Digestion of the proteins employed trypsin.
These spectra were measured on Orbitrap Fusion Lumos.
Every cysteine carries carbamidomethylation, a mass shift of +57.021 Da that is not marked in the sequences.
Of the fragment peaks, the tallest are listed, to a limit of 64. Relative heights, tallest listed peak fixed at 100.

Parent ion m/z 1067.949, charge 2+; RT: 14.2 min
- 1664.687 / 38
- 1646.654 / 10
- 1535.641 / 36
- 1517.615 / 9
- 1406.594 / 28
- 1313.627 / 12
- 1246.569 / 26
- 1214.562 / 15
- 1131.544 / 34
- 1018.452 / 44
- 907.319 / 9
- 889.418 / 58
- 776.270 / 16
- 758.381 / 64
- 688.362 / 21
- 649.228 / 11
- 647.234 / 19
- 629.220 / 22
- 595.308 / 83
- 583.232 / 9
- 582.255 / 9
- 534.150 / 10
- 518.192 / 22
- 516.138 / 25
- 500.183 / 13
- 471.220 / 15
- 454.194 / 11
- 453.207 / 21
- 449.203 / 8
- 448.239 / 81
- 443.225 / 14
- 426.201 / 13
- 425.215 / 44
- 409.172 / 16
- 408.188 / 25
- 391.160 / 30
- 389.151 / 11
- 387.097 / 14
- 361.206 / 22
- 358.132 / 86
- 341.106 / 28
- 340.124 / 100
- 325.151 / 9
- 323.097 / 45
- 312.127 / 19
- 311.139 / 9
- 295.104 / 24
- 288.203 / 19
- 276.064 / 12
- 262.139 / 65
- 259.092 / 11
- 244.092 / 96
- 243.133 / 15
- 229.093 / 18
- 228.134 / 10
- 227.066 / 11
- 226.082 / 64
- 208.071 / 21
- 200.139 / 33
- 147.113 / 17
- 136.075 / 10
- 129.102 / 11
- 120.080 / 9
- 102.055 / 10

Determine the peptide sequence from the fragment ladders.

The 2+ precursor ion, m/z 1067.949, has neutral mass 2133.883 Da.

y-ion series, C-terminus onward, starting at 19.018 (water plus a proton):
y1 147.113: +128.095 = K
y2 262.139: +115.026 = D
y3 361.206: +99.067 = V
y4 448.239: +87.033 = S
y5 595.308: +147.069 = F
y6 758.381: +163.073 = Y
y7 889.418: +131.037 = M
y8 1018.452: +129.034 = E
y9 1131.544: +113.092 = L/I
y10 1246.569: +115.025 = D
y11 1406.594: +160.025 = C(+57.02)
y12 1535.641: +129.047 = E
y13 1664.687: +129.046 = E
Step from the final y ion to the whole peptide (MH+): 470.20 = a gap (residues unknown)

The b series is read from the N-terminus and starts from a proton (1.007):
b2 244.092: +243.085 = a gap that could be D + Q, or E + N, or G + W
b3 358.132: +114.040 = N
b4 471.220: +113.088 = L/I

So far the sequence reads <243.085>NLEECDLEMYFSVDK, with masses in place of the unread parts. I and L are not distinguished.

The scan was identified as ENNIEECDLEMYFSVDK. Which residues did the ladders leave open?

243.085 Da is EN, whose residues add up to 243.086.
The peptide's calculated mass is 2133.887 Da.

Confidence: 99%
What each peak is: 340.12 (b3-H2O); 244.09 (b2); 358.13 (b3); 595.31 (y5); 448.24 (y4); 262.14 (y2); 758.38 (y6); 226.08 (b2-H2O); 889.42 (y7); 1018.45 (y8); 1664.69 (y13); 1535.64 (y12); 1131.54 (y9); 200.14 (internal NI-CO); 341.11 (b3-NH3); 1406.59 (y11); 1246.57 (y10); 361.21 (y3); 518.19 (internal ECDL); 453.21 (b4-H2O); 229.09 (internal NN); 147.11 (y1); 471.22 (b4); 243.13 (internal IE); 443.23 (a4); 276.06 (internal CD); 389.15 (internal CDL); 454.19 (b4-NH3); 227.07 (b2-NH3); 129.10 (y1-H2O); 259.09 (internal EE); 136.08 (imm Y); 534.15 (internal EECD); 1646.65 (y13-H2O); 228.13 (internal NI); 102.06 (a1); 582.26 (b5-H2O); 1517.62 (y12-H2O); 120.08 (imm F); 583.23 (b5-NH3); 311.14 (internal YF); 449.20 (internal FSVD)